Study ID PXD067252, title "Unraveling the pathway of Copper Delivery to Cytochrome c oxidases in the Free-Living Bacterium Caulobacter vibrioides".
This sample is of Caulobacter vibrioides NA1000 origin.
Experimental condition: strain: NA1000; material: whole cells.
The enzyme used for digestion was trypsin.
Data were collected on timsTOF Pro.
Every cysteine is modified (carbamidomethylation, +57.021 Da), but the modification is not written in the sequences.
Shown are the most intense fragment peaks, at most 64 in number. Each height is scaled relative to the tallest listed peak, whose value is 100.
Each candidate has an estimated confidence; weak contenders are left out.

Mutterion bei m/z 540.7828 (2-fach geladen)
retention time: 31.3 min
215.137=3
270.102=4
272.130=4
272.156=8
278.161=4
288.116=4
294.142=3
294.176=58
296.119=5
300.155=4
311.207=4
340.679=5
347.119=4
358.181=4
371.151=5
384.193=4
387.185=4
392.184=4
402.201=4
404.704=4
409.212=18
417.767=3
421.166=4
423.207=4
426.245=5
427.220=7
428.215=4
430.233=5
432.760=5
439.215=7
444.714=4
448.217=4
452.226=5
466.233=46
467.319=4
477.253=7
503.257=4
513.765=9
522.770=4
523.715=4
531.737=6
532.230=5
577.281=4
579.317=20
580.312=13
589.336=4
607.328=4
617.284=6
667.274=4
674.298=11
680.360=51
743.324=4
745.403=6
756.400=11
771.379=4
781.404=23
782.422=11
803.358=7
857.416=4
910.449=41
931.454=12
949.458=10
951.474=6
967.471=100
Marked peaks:
y2 +FK	294.18
y3 +D	409.21
y4 +G	466.23
y5 +L	579.32
y6 +T	680.36
y6(2+)	340.68
y7 +T	781.40
y8 +E	910.45
y9 +G	967.47
b3 +IGE	300.16
y3-NH3	392.18
y4-H2O	448.22
y9-H2O	949.46
a3	272.16
TL internal	215.14
GET internal	288.12
TLGD internal	387.19
Leading candidate: IGETTLGDFK
ID confidence: near certain, 99%
Next best: n/a
Modifications: none
Formula: C48H77N11O17
Error: +1.1 ppm
Bonds covered: 8 of 9
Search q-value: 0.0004
Source protein: Putrescine-binding periplasmic protein (CCNA_03239, A0A0H3CBV6)
Position in protein: 59-68
Organism: Caulobacter vibrioides
Termini: one end was not made by the enzyme
Residues whose order the peaks leave open: F9-K10